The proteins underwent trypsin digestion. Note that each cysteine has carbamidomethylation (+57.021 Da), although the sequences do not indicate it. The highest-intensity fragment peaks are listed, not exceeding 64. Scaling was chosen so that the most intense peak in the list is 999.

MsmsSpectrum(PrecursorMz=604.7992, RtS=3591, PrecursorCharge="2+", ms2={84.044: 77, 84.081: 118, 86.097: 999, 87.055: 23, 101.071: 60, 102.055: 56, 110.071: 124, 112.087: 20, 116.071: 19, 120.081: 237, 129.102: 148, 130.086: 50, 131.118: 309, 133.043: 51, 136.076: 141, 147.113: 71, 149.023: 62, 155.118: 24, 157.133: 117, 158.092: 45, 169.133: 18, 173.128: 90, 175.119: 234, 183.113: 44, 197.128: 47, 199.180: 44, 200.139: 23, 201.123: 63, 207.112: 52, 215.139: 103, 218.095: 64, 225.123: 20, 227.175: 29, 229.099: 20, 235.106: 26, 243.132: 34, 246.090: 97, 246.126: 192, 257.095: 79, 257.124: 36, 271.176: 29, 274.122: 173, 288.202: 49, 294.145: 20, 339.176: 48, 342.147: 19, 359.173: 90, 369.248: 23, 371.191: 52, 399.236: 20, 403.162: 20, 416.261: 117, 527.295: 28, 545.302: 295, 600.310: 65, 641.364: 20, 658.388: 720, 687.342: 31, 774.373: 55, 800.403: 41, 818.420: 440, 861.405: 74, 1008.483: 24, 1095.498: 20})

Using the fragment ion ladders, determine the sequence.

Charge 2+ and m/z 604.7992 put the neutral mass of the precursor at 1207.584 Da.

Stepping through the y ions from the C-terminus, beginning from water plus a proton (19.018):
y1 175.119: +156.101 = R
y 600.310: +425.191 = residues left unassigned
y 687.342: +87.032 = S
y 774.373: +87.031 = S
y 861.405: +87.032 = S
y 1008.483: +147.078 = F
y 1095.498: +87.015 = S
Spacing between the final y ion and MH+: 113.09 = L/I

Together the steps give LSFSSS<425.191>R, with each open stretch written as its mass. I and L are not distinguished.

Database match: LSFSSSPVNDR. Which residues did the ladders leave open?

Gap 425.191 -> PVND (425.191)
Peptide mass: 1207.583 Da (calculated).

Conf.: 99%
Peak identities:
| m/z | ion |
|---|---|
| 175.12 | y1 +R |
| 600.31 | y5 |
| 687.34 | y6 +S |
| 774.37 | y7 +S |
| 861.41 | y8 +S |
| 1008.48 | y9 +F |
| 1095.50 | y10 +S |
| 201.12 | b2 +LS |
| 158.09 | y1-NH3 |
| 183.11 | b2-H2O |
| 173.13 | a2 |
| 371.19 | int(SSPV) |
| 86.10 | imm L/I |
| 87.06 | imm N |
| 112.09 | imm R-NH3 |
| 120.08 | imm F |